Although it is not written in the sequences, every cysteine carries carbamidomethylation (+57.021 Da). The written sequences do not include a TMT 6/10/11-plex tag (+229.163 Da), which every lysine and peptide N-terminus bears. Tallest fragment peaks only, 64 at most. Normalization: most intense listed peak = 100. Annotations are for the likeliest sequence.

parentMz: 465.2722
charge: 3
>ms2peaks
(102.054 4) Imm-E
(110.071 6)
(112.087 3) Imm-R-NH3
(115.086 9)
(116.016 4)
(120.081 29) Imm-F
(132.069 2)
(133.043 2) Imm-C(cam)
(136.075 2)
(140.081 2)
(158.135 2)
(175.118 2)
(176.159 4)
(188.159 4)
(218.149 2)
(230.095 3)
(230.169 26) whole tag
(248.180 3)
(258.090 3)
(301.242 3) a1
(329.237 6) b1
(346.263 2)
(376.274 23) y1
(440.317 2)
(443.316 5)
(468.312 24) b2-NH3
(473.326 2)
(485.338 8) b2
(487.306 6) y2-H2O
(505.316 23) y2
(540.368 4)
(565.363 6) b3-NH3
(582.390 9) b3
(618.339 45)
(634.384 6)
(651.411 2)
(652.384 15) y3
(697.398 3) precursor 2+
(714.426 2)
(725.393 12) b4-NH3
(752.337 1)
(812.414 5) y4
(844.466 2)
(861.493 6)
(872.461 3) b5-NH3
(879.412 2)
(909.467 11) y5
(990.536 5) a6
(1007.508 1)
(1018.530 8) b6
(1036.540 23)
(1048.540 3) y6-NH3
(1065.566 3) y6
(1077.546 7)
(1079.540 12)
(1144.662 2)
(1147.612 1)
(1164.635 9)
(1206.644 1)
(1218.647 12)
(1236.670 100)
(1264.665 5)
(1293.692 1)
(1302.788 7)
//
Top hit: VRPCFEK - 0.99
Modifications: only the fixed ones; Mass error: -0.4 ppm; Share of listed intensity explained: 44%; Protein: Maestro heat-like repeat-containing protein family member 1 (NEMVEDRAFT_v1g89449, A7RPZ1); Residues: 1310-1316; Residues the ladder does not order: none

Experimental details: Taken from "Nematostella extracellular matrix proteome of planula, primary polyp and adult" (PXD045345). The sample under study is from Nematostella vectensis. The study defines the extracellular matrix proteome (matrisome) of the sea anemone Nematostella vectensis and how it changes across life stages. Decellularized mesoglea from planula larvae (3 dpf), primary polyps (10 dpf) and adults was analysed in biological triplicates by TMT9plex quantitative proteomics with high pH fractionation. Conditions of this sample: material: decellularized mesoglea (extracellular matrix). Peptides were produced with trypsin as the protease. Instrument | Q Exactive.